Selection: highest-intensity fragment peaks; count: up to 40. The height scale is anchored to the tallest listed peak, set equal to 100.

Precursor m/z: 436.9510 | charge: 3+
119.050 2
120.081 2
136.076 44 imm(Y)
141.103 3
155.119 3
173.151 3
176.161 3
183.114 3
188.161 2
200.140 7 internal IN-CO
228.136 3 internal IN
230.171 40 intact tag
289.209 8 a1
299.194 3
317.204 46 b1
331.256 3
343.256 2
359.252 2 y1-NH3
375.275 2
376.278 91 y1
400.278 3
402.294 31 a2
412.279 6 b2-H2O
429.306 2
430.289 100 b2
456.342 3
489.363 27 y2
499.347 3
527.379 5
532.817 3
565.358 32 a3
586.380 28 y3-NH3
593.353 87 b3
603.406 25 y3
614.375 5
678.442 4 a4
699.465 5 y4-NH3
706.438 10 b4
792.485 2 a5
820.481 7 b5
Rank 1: [TMT6plex]-SLYINIK[TMT6plex] [almost certain]
Chemical formula: C56[13C]8H107N11[15N]2O15; Theoretical neutral mass: 1307.8219 Da; Precursor mass error: +7.1 ppm; Intensity explained: 92%; Bonds covered: 6 of 6; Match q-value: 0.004; Protein: Arginine--tRNA ligase (argS, B8FZ89); Location: 2-8

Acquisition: Species sampled: Desulfitobacterium hafniense DCB-2. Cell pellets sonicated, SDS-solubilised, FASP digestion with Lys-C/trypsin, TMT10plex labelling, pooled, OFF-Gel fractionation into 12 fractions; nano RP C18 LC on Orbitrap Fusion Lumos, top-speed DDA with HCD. Sample details: strain: DCB-2; material: cells; extract: OFF-Gel peptide fraction; fraction: 12. Peptides were produced with trypsin as the protease. The peptide ions were fragmented by HCD; the mass spectrometer was Orbitrap Fusion Lumos.